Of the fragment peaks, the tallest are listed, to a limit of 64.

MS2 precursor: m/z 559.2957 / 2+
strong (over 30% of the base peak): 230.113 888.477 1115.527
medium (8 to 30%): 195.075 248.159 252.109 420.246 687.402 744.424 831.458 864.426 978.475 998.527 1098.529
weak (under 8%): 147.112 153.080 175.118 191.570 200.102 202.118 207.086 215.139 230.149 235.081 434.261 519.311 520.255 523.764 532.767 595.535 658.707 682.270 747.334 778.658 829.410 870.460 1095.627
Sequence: TQGSGPAVTATK
Assignment confidence: 0.99
Modified residues: none | Molecular formula: C46H80N14O18 | Calculated mass: 1116.5775 Da | Explained intensity: 51% | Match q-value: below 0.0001 | Protein match: DNA polymerase eta (POLH, Q9Y253) | Location: 463-474 | Neutral mass: 1116.577 Da | Residues the ladder does not order: T1-Q2, P6-A7, T9-A10
Fragment matches: {"y1": 147.112, "a2": 202.118, "b2": 230.113, "y2-H2O": 230.149, "y2": 248.159, "y4": 420.246, "y5": 519.311, "y7": 687.402, "y8": 744.424, "y9": 831.458, "y10-H2O": 870.460, "y10": 888.477, "y11-H2O": 998.527}

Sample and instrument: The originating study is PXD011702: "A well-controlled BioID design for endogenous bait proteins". Sample species: Homo sapiens. The sample: strain: HCT116; material: cells; treatment: doxorubicin and biotin; dose: doxorubicin 1 µM; biotin 50 µM; time: 24 h; medium: McCoy's 5A with dialyzed FBS; extract: streptavidin enrichment of biotinylated proteins. The protein sample was treated with trypsin for digestion. Measurements were performed with Q Exactive as the instrument. Multiply charged fragments may be listed at their singly charged m/z, since the data were charge-deconvoluted.